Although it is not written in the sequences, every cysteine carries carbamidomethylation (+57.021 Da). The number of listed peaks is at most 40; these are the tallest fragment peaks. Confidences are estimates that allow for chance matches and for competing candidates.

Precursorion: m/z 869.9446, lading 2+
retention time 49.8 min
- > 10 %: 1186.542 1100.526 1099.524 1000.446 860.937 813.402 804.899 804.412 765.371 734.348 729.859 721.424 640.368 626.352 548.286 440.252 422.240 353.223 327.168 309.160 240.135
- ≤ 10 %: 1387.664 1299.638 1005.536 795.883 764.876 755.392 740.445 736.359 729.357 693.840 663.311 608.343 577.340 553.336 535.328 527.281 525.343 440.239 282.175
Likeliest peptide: IPAASLSVEHADMLER
ID confidence: 0.99
Modified residues: none
Formula: C74H123N21O25S
Calculated mass: 1737.8720 Da
Mass error: +1.5 ppm
Explained intensity: 79%
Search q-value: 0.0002
Precursor neutral mass: 1737.875 Da
Order not fixed by the main ion series: E9-H10, M13-R16
Labelled peaks: 548.286 is y4 | 663.311 is y5 | 734.348 is y6 | 1000.446 is y8 | 1099.524 is y9 | 1186.542 is y10 | 1299.638 is y11 | 693.840 is y12^2 | 729.357 is y13^2 | 764.876 is y14^2 | 813.402 is y15^2 | 353.223 is b4 | 440.252 is b5 | 553.336 is b6 | 640.368 is b7 | 1005.536 is b10 | 804.899 is y15-NH3^2 | 422.240 is b5-H2O | 535.328 is b6-H2O | 721.424 is b8-H2O | 525.343 is a6 | 860.937 is precursor-H2O^2 | 240.135 is int. PAA | 327.168 is int. PAAS | 527.281 is int. PAASLS | 1100.526 is y9+i

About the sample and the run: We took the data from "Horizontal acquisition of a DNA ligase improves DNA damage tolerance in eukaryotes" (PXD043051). The sample was obtained from Adineta vaga. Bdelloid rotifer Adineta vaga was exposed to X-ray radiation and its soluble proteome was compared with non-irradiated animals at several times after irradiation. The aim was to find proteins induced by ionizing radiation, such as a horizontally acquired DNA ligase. Sample details: material: whole animal soluble protein extract. Digestion: trypsin. Instrument for these spectra: timsTOF Pro.